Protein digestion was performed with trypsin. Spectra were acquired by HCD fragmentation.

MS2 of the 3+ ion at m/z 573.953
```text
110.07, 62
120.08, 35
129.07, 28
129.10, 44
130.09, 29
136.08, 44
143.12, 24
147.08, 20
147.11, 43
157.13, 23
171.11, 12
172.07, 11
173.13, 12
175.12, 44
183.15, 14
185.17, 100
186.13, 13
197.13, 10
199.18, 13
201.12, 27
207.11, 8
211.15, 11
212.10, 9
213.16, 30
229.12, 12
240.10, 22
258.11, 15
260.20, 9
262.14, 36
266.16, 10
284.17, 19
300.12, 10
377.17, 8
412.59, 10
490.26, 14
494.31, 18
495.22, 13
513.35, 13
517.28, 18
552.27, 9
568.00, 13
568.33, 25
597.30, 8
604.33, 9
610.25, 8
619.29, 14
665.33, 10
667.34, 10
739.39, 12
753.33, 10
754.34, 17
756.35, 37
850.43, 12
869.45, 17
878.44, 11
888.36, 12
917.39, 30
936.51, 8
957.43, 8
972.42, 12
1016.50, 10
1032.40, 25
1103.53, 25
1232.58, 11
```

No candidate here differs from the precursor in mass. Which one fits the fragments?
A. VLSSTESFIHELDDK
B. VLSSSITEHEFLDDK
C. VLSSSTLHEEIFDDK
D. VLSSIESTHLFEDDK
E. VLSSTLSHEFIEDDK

Pick A, VLSSTESFIHELDDK.

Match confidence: secure
Peaks accounted for:
ion	m/z
y1 +K	147.11
y2 +D	262.14
y3 +D	377.17
y4 +L	490.26
y5 +E	619.29
y6 +H	756.35
y7 +I	869.45
y8 +F	1016.50
y9 +S	1103.53
y9++	552.27
y10 +E	1232.58
y13++ +SST	754.34
b2 +VL	213.16
y1-H2O	129.10
y1-NH3	130.09
a2	185.17
internal-HELD	495.22
imm(H)	110.07
imm(F)	120.08